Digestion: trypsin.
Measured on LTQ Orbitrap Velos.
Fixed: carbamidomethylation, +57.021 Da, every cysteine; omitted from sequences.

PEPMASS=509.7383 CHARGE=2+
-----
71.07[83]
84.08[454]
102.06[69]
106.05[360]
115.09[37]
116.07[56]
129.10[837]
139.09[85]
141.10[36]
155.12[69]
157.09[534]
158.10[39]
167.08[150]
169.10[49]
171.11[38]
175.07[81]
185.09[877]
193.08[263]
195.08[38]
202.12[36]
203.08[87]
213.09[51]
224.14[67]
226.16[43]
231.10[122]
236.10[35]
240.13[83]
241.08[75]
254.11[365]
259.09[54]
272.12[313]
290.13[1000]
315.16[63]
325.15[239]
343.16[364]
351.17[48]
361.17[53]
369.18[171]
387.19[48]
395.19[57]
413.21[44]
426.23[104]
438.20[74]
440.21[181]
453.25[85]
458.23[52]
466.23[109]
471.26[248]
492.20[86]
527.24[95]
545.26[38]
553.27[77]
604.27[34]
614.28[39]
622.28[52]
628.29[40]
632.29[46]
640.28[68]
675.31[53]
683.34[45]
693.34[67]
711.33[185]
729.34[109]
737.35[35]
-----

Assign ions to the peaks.
106.05 y1; 193.08 y2; 290.13 y3; 361.17 y4; 632.29 y7; 259.09 b2; 387.19 b3; 729.34 b7; 175.07 y2-18; 272.12 y3-18; 343.16 y4-18; 614.28 y7-18; 241.08 b2-18; 369.18 b3-18; 466.23 b4-18; 553.27 b5-18; 711.33 b7-18; 102.06 a1; 231.10 a2; 440.21 internal PSSAP

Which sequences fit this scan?
EEKPSSAPSS
Probability correct: 0.99